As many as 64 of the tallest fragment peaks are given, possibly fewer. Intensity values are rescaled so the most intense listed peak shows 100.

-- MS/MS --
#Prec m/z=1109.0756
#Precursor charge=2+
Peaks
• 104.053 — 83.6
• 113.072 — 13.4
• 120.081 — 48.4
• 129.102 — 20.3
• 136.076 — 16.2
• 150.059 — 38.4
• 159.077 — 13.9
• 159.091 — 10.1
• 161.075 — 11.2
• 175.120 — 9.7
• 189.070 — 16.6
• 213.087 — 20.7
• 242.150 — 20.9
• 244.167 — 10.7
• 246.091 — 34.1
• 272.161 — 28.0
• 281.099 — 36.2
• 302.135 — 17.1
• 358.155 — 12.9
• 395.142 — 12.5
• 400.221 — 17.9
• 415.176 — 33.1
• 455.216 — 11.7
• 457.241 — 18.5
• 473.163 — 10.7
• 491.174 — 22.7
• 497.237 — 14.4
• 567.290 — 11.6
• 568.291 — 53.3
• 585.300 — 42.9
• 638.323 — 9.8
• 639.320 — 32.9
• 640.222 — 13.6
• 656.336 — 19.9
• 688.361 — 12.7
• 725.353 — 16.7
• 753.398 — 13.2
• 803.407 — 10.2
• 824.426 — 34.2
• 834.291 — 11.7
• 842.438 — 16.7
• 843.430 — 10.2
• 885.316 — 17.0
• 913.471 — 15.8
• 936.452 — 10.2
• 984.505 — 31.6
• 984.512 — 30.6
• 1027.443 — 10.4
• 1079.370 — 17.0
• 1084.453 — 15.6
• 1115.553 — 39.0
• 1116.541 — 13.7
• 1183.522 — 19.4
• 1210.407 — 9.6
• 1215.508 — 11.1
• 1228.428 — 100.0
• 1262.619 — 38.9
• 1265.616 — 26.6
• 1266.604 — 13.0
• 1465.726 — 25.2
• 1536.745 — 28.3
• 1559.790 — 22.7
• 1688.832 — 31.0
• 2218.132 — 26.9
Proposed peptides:
1. LPLDEIASIFE(me)TWNQGELK (prob. 0.35)
Assigned peaks:
m/z 120.081: immonium F
m/z 129.102: y1-H2O
m/z 159.091: immonium W
m/z 568.291: b5
m/z 688.361: y6
m/z 1265.616: y10
m/z 1465.726: y12
m/z 1536.745: y13

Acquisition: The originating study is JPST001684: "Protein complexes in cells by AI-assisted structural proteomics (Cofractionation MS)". Sample organism: Bacillus subtilis subsp. subtilis str. 168. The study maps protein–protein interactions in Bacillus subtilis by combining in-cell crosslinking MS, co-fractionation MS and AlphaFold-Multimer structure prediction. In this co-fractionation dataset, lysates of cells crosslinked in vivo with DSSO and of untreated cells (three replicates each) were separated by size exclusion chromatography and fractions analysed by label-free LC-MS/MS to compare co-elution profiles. Sample details: strain: 168. The digesting enzyme was trypsin. The instrument was Q Exactive.